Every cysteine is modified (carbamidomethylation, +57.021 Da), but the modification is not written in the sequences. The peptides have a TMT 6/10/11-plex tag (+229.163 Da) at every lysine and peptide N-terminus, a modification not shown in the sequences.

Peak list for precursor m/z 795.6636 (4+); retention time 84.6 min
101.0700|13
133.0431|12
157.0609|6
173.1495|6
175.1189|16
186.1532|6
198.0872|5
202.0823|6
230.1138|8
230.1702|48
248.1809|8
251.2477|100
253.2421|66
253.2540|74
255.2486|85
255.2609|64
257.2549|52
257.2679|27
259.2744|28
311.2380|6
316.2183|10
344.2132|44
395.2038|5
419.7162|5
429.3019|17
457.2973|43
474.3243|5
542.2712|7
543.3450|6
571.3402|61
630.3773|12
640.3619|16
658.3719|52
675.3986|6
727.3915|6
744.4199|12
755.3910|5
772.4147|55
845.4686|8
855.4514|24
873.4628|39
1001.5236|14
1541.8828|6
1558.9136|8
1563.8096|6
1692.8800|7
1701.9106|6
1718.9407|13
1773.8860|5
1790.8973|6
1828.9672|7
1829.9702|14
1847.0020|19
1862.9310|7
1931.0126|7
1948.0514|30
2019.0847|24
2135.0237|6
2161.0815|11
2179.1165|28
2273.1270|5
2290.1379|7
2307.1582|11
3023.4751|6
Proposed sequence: NLNSNTQCATQCTSKNKFGYR (confidence 90%)
Molecular formula: C125[13C]12H222N37[15N]3O42S2
Mass error: +1.0 ppm
Share of listed intensity explained: 53%
Backbone bonds with an ion: 15 of 20
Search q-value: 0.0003
From protein: Uncharacterized protein (MGAL_10B051471, A0A8B6DJJ5)
Residues: 22-42
Taxon: Mytilus galloprovincialis
Fragment ions:
175.1189  y1+ +R
395.2038  y3+ +GY
542.2712  y4+ +F
1558.9136  y9+
1718.9407  y10+ +C
1847.0020  y11+ +Q
1948.0514  y12+ +T
2019.0847  y13+ +A
2179.1165  y14+ +C
2307.1582  y15+ +Q
344.2132  b1+ +N
457.2973  b2+ +L
571.3402  b3+ +N
658.3719  b4+ +S
772.4147  b5+ +N
873.4628  b6+ +T
1001.5236  b7+ +Q
1541.8828  y9-NH3+
1701.9106  y10-NH3+
1829.9702  y11-NH3+
1931.0126  y12-NH3+
2290.1379  y15-NH3+
640.3619  b4-H2O+
755.3910  b5-NH3+
855.4514  b6-H2O+
316.2183  a1+
429.3019  a2+
543.3450  a3+
630.3773  a4+
744.4199  a5+
845.4686  a6+
202.0823  int(NS)
230.1138  int(TQ)
101.0700  immonium Q
133.0431  immonium C(cam)
230.1702  intact tag

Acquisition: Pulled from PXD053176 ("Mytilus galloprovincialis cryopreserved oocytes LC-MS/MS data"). The specimen is from Mytilus galloprovincialis. Digestion protease: trypsin. Instrument = LTQ Orbitrap Elite.